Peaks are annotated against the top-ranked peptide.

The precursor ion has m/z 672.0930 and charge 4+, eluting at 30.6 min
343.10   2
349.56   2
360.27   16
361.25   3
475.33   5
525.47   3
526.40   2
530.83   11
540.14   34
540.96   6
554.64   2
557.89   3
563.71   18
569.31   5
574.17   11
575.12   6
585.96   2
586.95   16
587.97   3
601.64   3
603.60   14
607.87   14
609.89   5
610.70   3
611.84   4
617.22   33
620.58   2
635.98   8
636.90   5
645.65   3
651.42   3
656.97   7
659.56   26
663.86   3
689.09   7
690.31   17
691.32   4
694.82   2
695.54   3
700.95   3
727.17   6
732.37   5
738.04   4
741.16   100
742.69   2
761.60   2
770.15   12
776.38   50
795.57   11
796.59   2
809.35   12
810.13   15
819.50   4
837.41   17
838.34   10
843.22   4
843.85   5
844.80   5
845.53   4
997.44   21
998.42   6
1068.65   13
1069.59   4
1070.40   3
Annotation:
* 360.27 = y3 +GQR
* 475.33 = y4 +D
* 690.31 = y6 +SQ
* 837.41 = y7 +F
* 997.44 = y8 +C[+57.0215]
* 1068.65 = y9 +A
* 603.60 = y10(2+) +H
* 770.15 = y13(2+) +AVY
* 609.89 = b9(2+)
* 659.56 = b10(2+) +V
* 741.16 = b11(2+) +Y
* 809.35 = b12(2+) +H
* 540.14 = b12(3+)
* 563.71 = b13(3+) +A
* 617.22 = b14(3+) +C[+57.0215]
* 776.38 = b18(3+)
* 361.25 = y3+i
* 691.32 = y6+i
* 838.34 = y7+i
* 998.42 = y8+i
* 1069.59 = y9+i
Rank 1: [+229.1629]-LVVRPHTDAVYHAC[+57.0215]FSQDGQR
Chance of being right: 0.99
Mods: a TMT 6/10/11-plex tag on the N-terminus and carbamidomethylation on C14; Chemical formula: C114[13C]4H182N35[15N]O34S; Matched intensity: 66%; Bond coverage: 10 of 20; Protein match: Apoptotic protease-activating factor 1 (Apaf1, O88879); Location: 609-629; Measured neutral mass: 2684.343 Da; Order not shown by the fragments: L1-D8, S16-Q17, G19-R21

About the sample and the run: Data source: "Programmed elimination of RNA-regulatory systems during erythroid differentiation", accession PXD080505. Species listed for the study: Homo sapiens and Mus musculus. The sample: material: sorted blood reticulocytes; method: TMT multiplexed, SPS-MS3 with FAIMS; fraction: BPRP fraction 10. Proteolysis was carried out with trypsin. Fragmentation used: CID. MS2 resolution: low (0.5 m/z tolerance).